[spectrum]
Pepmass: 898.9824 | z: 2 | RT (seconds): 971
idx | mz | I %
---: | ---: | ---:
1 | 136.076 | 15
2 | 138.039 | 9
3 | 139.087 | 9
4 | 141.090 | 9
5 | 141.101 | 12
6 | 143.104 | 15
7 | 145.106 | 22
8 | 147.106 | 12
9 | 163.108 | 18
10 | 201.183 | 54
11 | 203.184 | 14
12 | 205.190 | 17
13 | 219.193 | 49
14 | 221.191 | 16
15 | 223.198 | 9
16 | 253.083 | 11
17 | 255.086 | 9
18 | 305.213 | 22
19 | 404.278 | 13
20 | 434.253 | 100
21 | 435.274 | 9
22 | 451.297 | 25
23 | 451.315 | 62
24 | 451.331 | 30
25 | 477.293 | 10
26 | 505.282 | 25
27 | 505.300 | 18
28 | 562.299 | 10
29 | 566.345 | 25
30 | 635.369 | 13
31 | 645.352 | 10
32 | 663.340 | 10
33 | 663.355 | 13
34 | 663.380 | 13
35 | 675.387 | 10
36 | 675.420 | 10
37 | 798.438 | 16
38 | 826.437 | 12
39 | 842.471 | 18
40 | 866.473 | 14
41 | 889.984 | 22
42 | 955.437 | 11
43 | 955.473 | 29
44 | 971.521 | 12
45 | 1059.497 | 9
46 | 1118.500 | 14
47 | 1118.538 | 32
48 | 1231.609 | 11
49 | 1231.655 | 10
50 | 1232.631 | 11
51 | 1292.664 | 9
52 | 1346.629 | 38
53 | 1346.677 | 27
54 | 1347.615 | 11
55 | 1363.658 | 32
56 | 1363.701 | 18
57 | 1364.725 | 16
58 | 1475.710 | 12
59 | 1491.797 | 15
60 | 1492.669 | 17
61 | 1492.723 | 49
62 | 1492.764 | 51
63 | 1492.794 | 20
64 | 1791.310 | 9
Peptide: (+304.21)-EAGTYEYLDK(+304.21) (confidence 99%)
Chemical formula: C67[13C]14H125N17[15N]2O26
Monoisotopic mass: 1795.9454 Da
Error: +2.7 ppm
Share of listed intensity explained: 39%
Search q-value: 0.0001
Residues the ladder does not order: G3-T4
Ions assigned:
imm. Y	136.08
intact tag	305.21
b1+	434.25
y1+	451.32
a2+	477.29
b2+	505.30
y2+	566.35
a4+	635.37
b4-H2O+	645.35
b4+	663.36
b5+	826.44
parent-H2O++	889.98
b6+	955.47
y5+	971.52
b7+	1118.54
b8+	1231.61
y8+	1292.66
b9+	1346.63
y9-NH3+	1346.68
y9+	1363.70

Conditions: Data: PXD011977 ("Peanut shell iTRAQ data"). In terms of species, the sample is from Arachis hypogaea. Recorded for this sample: run type: fraction series; material: shell; extract: high-pH reversed-phase peptide fraction; itraq channels: mixed treatment conditions. Protease: trypsin. The instrument was TripleTOF 5600.